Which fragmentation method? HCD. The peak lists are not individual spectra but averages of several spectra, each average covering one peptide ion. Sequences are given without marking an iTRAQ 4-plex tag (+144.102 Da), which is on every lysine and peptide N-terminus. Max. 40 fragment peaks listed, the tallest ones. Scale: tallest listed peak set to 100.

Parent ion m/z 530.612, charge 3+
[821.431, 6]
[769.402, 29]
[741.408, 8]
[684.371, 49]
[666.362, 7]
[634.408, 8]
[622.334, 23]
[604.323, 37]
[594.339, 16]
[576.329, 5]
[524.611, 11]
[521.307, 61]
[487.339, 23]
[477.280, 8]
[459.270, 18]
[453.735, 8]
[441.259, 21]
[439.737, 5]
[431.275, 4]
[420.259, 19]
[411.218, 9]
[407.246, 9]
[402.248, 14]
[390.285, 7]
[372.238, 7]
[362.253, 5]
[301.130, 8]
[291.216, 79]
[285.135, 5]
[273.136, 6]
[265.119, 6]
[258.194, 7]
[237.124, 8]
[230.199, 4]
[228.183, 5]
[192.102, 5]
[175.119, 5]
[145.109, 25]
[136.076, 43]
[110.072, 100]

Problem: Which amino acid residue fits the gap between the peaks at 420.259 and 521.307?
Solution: The distance between the peaks is 101.048, which fits the residue mass of threonine (T), 101.048.

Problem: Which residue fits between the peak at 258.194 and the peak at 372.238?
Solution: The difference is 114.044, which corresponds to asparagine (N), residue mass 114.043.

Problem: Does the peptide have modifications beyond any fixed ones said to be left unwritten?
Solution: No, nothing to report.

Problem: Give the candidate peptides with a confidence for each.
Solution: {"INSYFHYTEK": 0.99}

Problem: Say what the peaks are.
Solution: 110.07 imm(H), 136.08 imm(Y), 145.11 cleaved tag, 230.20 a1, 237.12 internal-YT-CO, 258.19 b1, 265.12 internal-YT, 273.14 internal-HY-CO, 285.14 internal-FH, 291.22 y1, 301.13 internal-HY, 372.24 b2, 402.25 y2-H2O, 411.22 y5++, 420.26 y2, 431.28 a3, 441.26 b3-H2O, 453.74 b6++, 459.27 b3, 521.31 y3, 524.61 precursor-H2O+++, 594.34 a4, 604.32 b4-H2O, 622.33 b4, 666.36 y4-H2O, 684.37 y4, 741.41 a5, 769.40 b5, 821.43 y5

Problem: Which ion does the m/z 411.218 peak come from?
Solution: At m/z 411.218: y5++, corresponding to the last 5 residues (HYTEK), charge 2+.

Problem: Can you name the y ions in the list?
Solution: y1, y2, y3, y4 and y5.

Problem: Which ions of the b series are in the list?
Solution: b1, b2, b3, b4, b5 and b6.